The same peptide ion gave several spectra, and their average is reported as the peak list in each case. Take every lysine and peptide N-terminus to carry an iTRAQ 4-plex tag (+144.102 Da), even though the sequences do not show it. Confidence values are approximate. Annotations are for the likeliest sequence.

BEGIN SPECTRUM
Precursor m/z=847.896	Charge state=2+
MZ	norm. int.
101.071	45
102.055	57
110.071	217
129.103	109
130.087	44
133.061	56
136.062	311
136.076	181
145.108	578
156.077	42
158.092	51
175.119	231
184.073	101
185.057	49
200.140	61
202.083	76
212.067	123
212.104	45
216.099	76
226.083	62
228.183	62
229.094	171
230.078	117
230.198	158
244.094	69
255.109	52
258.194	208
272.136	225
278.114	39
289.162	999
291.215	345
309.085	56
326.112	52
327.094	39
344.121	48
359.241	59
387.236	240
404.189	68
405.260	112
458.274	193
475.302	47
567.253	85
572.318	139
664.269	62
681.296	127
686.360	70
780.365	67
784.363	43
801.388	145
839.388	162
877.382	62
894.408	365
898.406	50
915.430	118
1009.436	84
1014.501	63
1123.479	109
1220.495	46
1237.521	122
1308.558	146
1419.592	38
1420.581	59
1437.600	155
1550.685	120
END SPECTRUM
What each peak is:
y1 175.12
y2 289.16
y3 404.19
y4 567.25
y5 681.30
y6 780.37
y7 894.41
y8 1009.44
y9 1123.48
y10 1237.52
y11 1308.56
y12 1437.60
b1 258.19
b2 387.24
b3 458.27
b4 572.32
b5 686.36
b6 801.39
b7 915.43
b8 1014.50
y1-NH3 158.09
y2-NH3 272.14
y5-NH3 664.27
y7-NH3 877.38
y10-NH3 1220.50
y12-H2O 1419.59
y12-NH3 1420.58
b6-NH3 784.36
b7-NH3 898.41
a1 230.20
a2 359.24
parent-NH3++ 839.39
internal-ND-CO 202.08
internal-NN 229.09
internal-ND 230.08
internal-NY 278.11
internal-NND 344.12
E immonium 102.06
Y immonium 136.08
cleaved tag 145.11
Top candidate: IEANNDNVNYDNR (confidence 99%)
Elemental formula: C66[13C]3H107N22[15N]O27
Theoretical neutral mass: 1693.7778 Da
Intensity explained: 72%
Bonds covered: 12 of 12

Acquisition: Organism of origin: Plasmodium falciparum. Note that fragmentation was by HCD.